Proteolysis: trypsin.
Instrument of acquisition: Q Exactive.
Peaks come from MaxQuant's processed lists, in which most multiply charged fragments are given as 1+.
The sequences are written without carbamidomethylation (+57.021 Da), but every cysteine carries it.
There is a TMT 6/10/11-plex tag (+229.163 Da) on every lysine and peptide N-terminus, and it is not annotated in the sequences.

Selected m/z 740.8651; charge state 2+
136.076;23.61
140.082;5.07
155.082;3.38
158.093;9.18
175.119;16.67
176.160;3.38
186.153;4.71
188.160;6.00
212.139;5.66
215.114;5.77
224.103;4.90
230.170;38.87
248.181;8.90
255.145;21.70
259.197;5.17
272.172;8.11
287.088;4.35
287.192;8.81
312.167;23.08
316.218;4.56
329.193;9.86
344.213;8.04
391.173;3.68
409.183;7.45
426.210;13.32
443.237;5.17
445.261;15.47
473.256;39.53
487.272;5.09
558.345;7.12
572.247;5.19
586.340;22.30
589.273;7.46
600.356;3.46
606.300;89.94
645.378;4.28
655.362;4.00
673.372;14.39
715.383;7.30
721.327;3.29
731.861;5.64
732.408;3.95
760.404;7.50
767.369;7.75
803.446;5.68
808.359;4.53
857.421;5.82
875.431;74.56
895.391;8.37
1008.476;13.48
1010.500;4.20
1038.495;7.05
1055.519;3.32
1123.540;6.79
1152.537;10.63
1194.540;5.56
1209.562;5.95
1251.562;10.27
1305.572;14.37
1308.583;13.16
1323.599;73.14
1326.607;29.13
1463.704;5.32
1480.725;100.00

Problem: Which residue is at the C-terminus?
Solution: It is arginine (R).

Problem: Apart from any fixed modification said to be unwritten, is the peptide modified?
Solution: None.

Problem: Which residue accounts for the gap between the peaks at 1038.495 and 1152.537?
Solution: Observed difference: 114.042. Matching residue: asparagine (N). Residue mass: 114.043.

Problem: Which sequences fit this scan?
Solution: GGELSSDYNGPR
P(correct): 99%
Runners-up: n/a

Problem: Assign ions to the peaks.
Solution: 136.076 -> immonium Y | 155.082 -> GP internal | 158.093 -> y1-17 | 175.119 -> y1 | 230.170 -> intact tag | 255.145 -> y2-17 | 259.197 -> a1 | 272.172 -> y2 | 287.192 -> b1 | 312.167 -> y3-17 | 316.218 -> a2 | 329.193 -> y3 | 344.213 -> b2 | 426.210 -> y4-17 | 443.237 -> y4 | 445.261 -> a3 | 473.256 -> b3 | 558.345 -> a4 | 586.340 -> b4 | 589.273 -> y5-17 | 606.300 -> y5 | 645.378 -> a5 | 655.362 -> b5-18 | 673.372 -> b5 | 721.327 -> y6 | 731.861 -> precursor-18(2+) | 732.408 -> a6 | 760.404 -> b6 | 808.359 -> y7 | 857.421 -> b7-18 | 875.431 -> b7 | 895.391 -> y8 | 1008.476 -> y9 | 1010.500 -> a8 | 1038.495 -> b8 | 1152.537 -> b9 | 1194.540 -> y11 | 1209.562 -> b10 | 1480.725 -> precursor

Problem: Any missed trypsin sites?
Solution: No missed sites.